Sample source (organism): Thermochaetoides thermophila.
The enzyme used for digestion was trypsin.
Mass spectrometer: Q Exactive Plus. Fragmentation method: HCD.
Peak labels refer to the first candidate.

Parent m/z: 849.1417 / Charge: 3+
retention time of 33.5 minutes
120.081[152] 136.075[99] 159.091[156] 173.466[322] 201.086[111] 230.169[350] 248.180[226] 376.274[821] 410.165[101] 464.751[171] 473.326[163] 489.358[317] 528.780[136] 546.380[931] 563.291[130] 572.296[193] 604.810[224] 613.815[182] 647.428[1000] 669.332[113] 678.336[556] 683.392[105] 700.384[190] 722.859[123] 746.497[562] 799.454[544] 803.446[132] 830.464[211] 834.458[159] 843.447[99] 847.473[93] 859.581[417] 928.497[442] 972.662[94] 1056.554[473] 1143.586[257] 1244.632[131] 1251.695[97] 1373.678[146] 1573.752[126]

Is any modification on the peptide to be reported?
Yes, it bears a TMT 6/10/11-plex tag on the N-terminus and a TMT 6/10/11-plex tag on K19.

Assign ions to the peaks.
376.274: y_1 +K[TMT6plex] | 489.358: y_2 +I | 546.380: y_3 +G | 647.428: y_4 +T | 746.497: y_5 +V | 859.581: y_6 +L | 972.662: y_7 +I | 700.384: b_4 | 799.454: b_5 +V | 928.497: b_6 +E | 1056.554: b_7 +Q | 1143.586: b_8 +S | 1244.632: b_9 +T | 1373.678: b_10 +E | 1573.752: b_12 +AE | 201.086: internal EA | 120.081: imm. F | 230.169: intact tag

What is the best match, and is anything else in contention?
  [TMT6plex]-PPEFVEQSTEAEILVTGIK[TMT6plex] [99%]

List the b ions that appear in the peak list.
b4, b5, b6, b7, b8, b9, b10 and b12.

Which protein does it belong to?
ATP synthase subunit beta (CTHT_0006240, G0RYC9, Chaetomium thermophilum), residues 163 to 181.

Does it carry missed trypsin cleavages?
It has none.